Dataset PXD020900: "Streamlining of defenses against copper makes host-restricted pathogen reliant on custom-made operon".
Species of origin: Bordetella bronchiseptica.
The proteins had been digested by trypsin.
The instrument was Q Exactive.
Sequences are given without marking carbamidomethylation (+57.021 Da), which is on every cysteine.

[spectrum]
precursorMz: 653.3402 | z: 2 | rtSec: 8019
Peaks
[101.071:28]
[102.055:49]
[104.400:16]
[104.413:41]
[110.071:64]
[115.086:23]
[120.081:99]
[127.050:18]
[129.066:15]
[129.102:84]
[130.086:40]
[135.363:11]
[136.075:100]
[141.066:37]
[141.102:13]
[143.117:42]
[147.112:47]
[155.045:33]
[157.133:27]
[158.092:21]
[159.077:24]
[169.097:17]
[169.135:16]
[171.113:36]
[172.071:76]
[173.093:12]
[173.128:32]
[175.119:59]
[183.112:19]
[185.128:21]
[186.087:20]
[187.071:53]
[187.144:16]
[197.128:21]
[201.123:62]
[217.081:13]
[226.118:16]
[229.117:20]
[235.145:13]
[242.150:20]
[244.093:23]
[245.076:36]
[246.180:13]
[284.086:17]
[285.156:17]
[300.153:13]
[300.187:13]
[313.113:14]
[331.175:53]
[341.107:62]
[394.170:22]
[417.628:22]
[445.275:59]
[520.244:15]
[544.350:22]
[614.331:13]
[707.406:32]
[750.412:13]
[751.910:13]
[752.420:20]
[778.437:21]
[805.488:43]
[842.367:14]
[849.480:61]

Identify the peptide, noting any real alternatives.
- GNEGVAAYVGQLK - near certain, 99%

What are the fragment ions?
mz,ion
147.112,y1
445.275,y4
707.406,y6
778.437,y7
849.480,y8
172.071,b2
129.102,y1-H2O
130.086,y1-NH3
155.045,b2-NH3
284.086,b3-NH3
341.107,b4-NH3
242.150,int. VAA
285.156,int. VGQ
101.071,imm Q
102.055,imm E
136.075,imm Y

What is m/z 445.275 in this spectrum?
At m/z 445.275 the ion is y4, which denotes the last 4 residues (GQLK), charge 1+.

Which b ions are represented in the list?
b2.